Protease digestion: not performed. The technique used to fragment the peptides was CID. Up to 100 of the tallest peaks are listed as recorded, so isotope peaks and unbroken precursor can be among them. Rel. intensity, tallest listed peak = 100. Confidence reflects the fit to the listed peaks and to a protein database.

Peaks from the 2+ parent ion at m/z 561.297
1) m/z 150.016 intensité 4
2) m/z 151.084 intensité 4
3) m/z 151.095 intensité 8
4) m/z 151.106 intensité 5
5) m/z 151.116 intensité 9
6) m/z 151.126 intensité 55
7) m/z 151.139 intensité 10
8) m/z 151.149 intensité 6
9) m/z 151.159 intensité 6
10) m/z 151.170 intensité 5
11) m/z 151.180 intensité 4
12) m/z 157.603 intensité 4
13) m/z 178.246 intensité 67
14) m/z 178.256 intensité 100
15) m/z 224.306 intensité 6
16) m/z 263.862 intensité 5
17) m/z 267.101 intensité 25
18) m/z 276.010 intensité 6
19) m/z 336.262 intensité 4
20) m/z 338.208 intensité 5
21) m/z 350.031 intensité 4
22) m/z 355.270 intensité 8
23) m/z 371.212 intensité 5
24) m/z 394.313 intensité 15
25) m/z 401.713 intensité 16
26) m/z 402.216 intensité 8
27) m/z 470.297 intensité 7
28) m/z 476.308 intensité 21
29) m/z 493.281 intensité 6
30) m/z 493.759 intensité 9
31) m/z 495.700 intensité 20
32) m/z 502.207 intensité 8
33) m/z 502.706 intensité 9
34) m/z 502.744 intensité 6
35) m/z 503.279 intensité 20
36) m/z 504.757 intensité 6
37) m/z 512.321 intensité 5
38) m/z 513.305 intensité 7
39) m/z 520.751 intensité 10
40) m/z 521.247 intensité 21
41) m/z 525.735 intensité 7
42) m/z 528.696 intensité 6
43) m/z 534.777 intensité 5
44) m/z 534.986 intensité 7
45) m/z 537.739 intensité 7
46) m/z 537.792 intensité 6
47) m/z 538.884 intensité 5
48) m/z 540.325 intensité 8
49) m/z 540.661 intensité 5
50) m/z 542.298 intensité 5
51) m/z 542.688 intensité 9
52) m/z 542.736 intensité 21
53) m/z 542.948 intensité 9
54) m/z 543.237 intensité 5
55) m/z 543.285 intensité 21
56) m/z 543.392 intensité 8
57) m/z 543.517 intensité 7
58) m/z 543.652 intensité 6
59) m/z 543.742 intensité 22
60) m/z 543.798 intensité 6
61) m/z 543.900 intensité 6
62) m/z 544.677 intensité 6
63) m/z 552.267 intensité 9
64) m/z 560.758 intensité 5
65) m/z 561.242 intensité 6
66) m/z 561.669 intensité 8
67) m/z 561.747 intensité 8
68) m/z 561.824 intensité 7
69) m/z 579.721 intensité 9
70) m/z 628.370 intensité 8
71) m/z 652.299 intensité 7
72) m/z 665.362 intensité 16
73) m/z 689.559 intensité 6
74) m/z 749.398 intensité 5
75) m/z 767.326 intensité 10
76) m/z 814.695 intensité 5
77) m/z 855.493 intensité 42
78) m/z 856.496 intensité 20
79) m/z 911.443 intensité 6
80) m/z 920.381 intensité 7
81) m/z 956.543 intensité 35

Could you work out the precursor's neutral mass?
Taking the proton mass 1.00728 off the m/z and then multiplying by 2 gives 1120.579 Da.

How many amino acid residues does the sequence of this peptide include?
Its length is 10 residues.

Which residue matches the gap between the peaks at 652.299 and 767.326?
Gap of 115.027 observed, consistent with residue mass 115.027 for aspartate (D).

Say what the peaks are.
b8 (855.493), b9 (956.543), y2 (267.101), b8 M+1 (856.496), y7 (767.326), b6 (628.370), b3 (355.270), b4 (470.297), y6 (652.299)

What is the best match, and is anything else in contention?
1. KLIDGTNITM[Oxidation] (0.99)

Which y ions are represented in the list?
y2, y6 and y7.

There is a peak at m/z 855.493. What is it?
The signal at m/z 855.493 corresponds to b8, namely the first 8 residues (KLIDGTNI), charge 1+.

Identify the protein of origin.
Katanin-interacting protein (KATNIP, O60303), residues 1270 to 1279.

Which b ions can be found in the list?
b3, b4, b6, b8 and b9.